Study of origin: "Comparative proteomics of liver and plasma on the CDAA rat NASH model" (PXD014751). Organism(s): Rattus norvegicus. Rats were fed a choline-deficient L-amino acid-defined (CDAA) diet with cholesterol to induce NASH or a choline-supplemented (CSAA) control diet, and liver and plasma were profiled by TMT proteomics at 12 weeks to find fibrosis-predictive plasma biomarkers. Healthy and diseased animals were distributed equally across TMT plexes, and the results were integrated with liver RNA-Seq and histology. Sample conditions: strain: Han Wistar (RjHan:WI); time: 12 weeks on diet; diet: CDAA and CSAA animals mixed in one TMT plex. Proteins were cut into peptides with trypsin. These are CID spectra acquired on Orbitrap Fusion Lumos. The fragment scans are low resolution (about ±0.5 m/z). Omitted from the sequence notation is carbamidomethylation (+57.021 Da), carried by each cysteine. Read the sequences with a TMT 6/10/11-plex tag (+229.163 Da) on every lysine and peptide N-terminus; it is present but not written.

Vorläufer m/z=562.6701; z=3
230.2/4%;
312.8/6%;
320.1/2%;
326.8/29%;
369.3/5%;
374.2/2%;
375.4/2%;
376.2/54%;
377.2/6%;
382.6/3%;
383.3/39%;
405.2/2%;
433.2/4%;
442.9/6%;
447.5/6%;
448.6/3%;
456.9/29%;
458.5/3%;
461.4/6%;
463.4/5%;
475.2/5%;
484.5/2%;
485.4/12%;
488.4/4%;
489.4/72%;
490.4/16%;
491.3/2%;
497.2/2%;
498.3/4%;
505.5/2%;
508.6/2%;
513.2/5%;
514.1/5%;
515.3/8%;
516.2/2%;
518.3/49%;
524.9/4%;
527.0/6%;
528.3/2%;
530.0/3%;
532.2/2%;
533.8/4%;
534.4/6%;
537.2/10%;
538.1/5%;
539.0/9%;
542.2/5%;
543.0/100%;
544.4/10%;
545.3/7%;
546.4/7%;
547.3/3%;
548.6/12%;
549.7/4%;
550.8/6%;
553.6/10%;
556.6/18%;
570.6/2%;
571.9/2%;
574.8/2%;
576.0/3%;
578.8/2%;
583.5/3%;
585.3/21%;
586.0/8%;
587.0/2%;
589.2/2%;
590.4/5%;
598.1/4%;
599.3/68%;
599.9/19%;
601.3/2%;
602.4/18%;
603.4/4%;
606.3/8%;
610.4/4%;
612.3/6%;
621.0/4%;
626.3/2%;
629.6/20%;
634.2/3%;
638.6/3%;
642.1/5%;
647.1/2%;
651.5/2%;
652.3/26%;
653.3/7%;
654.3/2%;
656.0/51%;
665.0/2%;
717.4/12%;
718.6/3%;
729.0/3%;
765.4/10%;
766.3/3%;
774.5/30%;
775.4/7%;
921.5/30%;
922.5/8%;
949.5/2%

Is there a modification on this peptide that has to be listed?
Modifications to report: none.

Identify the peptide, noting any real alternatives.
IGDHIFGDILK
Reliability: 99%

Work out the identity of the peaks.
326.8 b4++, 376.2 y1, 377.2 y1 isotope, 383.3 b5++, 456.9 b6++, 485.4 b7++, 489.4 y2, 490.4 y2 isotope, 515.3 b3, 516.2 b3 isotope, 518.3 y7++, 543.0 b8++, 585.3 y3-NH3, 599.3 b9++, 602.4 y3, 603.4 y3 isotope, 652.3 b4, 653.3 b4 isotope, 656.0 b10++, 717.4 y4, 718.6 y4 isotope, 765.4 b5, 766.3 b5 isotope, 774.5 y5, 775.4 y5 isotope, 921.5 y6, 922.5 y6 isotope

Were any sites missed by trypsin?
Missed cleavages: none.

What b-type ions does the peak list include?
b3, b4, b5, b6, b7, b8, b9 and b10.

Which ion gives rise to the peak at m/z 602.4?
The peak at m/z 602.4 is the ion y3, which here means the last 3 residues (ILK), charge 1+.

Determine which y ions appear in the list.
y1, y2, y3, y4, y5, y6 and y7.